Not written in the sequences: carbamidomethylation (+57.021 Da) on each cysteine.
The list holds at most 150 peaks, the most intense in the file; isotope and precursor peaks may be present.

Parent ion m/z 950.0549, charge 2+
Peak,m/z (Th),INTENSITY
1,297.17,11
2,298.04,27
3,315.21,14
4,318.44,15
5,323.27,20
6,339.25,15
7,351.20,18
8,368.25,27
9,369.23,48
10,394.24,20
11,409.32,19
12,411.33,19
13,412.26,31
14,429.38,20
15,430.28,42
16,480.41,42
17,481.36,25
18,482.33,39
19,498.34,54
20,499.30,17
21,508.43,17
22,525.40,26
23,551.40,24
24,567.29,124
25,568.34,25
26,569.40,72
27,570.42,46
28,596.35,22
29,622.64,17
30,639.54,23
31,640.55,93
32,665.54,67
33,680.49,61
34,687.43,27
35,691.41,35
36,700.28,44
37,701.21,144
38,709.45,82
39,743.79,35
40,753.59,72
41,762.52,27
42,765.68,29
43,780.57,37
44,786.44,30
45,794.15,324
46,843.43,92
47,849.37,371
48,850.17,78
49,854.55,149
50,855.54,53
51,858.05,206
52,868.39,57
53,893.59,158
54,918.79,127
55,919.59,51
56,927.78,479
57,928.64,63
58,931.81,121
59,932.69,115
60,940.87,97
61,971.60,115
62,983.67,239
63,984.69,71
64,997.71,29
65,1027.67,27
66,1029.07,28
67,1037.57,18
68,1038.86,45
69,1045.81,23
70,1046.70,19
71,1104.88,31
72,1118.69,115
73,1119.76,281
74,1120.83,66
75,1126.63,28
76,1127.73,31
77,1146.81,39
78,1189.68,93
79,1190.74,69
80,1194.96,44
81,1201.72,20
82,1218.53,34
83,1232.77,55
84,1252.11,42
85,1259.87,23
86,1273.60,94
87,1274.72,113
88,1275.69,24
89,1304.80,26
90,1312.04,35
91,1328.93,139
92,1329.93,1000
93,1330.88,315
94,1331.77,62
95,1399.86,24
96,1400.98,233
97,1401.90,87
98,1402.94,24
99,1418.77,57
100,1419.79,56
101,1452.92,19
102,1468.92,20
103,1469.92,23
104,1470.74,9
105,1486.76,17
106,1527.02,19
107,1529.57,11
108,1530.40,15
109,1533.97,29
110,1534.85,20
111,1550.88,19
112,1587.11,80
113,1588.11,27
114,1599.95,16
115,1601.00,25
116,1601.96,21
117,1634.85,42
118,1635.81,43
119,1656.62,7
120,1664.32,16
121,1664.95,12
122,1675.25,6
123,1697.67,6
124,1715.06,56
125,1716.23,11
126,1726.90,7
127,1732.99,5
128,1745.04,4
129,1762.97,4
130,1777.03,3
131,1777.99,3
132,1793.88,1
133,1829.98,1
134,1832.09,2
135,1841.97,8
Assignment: LAQGEAPIK(+8)ETLAASLIR(+10)
Confidence: 99%
Modified residues: a heavy SILAC label on K9 and a heavy SILAC label on R18
Monoisotopic mass: 1898.0956 Da
Mass error: -0.2 ppm
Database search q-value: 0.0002
Source protein: Uncharacterized protein (NWMN_1354, A0A0H3KCS1)
Residues: 165-182
Identified fragments: 1329.93 (y12), 849.37 (y16-H2O^2 or b17-H2O^2), 794.15 (y15^2), 1119.76 (y10), 983.67 (y9), 1400.98 (y13), 858.05 (y16^2 or b17^2), 893.59 (y17^2), 854.55 (y8), 701.21 (y13^2), 1118.69 (a11), 940.87 (parent-H2O^2), 640.55 (y6), 1401.90 (b14), 1587.11 (y15), 569.40 (y5), 753.59 (y7), 984.69 (y9 13C), 665.54 (y12^2), 1120.83 (y10 13C), 1232.77 (y11), 498.34 (y4), 855.54 (y8 13C), 570.42 (b6), 480.41 (y4-H2O), 1146.81 (b11), 482.33 (b5-NH3), 780.57 (b8), 765.68 (y14^2), 1588.11 (y15 13C), 762.52 (b8-H2O), 1027.67 (b10-H2O), 1402.94 (b14 13C), 639.54 (a7), 1045.81 (b10), 1259.87 (b12), 1601.96 (b16), 1046.70 (b10 13C)

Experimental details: Source organism: Staphylococcus aureus subsp. aureus str. Newman. The study examines how a T-box riboswitch and RNase III/RNase J-mediated RNA decay control the methionine biosynthesis operon metICFE-mdh in Staphylococcus aureus. For proteomics, bacteria grown in chemically defined medium without methionine were given methionine and sampled over time, both for label-free protein quantification and for protein half-life determination by a SILAC-style heavy/light arginine and lysine medium switch. Sample details: strain: Newman; material: cells; medium: chemically defined medium without methionine; treatment: methionine addition after methionine deprivation; dose: 10 mM methionine. The digesting enzyme was trypsin. Fragment tolerance: 0.5 m/z.